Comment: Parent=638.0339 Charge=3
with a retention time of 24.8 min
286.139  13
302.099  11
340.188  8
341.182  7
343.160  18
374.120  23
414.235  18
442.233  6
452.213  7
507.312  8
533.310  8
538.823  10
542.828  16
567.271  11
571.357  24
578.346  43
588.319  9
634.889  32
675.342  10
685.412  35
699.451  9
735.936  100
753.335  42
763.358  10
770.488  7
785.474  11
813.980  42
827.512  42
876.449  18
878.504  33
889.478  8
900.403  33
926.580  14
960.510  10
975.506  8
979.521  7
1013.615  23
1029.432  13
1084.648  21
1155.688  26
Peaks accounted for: 571.357 = y5+, 699.451 = y6+ +K, 770.488 = y7+ +A, 827.512 = y8+ +G, 926.580 = y9+ +V, 1013.615 = y10+ +S, 507.312 = y10++, 1084.648 = y11+ +A, 542.828 = y11++, 1155.688 = y12+ +A, 578.346 = y12++, 634.889 = y13++ +I, 685.412 = y14++ +T, 735.936 = y15++ +T, 785.474 = y16++ +V, 813.980 = y17++ +G, 878.504 = y18++ +E, 286.139 = b3+ +GVE, 343.160 = b4+ +G, 442.233 = b5+ +V, 414.235 = a5+
First choice: GVEGVTTIAASVGAKPVTVR
Match probability: 99%
Modifications: none | Calculated mass: 1911.0789 Da | Explained intensity: 68% | Cleavages seen: 14 of 19 | Precursor neutral mass: 1911.080 Da | Order taken from the database: G1-V2, P16-R20
Probable second peptide in the scan: DEEFGENFMR/2 at m/z 637.26, with 374.120 = b3+, 567.271 = y4+, 753.335 = y6+, 900.403 = y7+

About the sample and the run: Source species: Myxococcus xanthus DK 1622. Conditions of this sample: strain: DK1622 background; material: cells. The proteins were cleaved with trypsin. Data were collected with HCD fragmentation on Orbitrap Exploris 480.